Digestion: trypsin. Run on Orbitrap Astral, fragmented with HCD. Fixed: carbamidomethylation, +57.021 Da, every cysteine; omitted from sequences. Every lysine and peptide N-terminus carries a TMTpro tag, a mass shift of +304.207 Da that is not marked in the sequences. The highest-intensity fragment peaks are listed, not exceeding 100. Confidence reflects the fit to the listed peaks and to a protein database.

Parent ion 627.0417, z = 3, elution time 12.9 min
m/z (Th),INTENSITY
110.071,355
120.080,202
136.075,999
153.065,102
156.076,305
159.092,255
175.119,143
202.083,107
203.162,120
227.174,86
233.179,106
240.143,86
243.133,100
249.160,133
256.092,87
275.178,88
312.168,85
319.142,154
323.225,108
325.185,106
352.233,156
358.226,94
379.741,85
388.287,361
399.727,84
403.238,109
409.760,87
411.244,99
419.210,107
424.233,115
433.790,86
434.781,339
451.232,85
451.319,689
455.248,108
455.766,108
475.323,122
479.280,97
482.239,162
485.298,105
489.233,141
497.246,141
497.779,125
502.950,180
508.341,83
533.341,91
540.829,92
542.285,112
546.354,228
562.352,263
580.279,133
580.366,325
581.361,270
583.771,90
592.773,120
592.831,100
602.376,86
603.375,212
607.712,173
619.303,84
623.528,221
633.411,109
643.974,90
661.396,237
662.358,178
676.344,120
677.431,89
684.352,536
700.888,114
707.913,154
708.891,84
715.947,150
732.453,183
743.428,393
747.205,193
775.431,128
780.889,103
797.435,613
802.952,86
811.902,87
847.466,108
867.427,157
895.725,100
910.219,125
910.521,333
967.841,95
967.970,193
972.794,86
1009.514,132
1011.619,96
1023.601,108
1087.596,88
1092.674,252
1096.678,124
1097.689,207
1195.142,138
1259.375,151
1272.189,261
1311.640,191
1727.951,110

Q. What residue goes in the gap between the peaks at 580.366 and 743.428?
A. Taking the difference yields 163.062, in agreement with tyrosine (Y), residue mass 163.063.

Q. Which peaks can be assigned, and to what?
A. 451.32 [y1+ +K]; 580.37 [y2+ +E]; 743.43 [y3+ +Y]; 485.30 [y5++ +IL]; 684.35 [b3+ +YSE]; 797.44 [b4+ +L]; 910.52 [b5+ +I]; 1023.60 [b6+ +I]; 562.35 [y2-H2O+]; 136.08 [Y immonium]

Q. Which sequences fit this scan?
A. YSELIILYEK (99%)

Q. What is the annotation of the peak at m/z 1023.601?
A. m/z 1023.601: b6+, the first 6 residues (YSELII), charge 1+.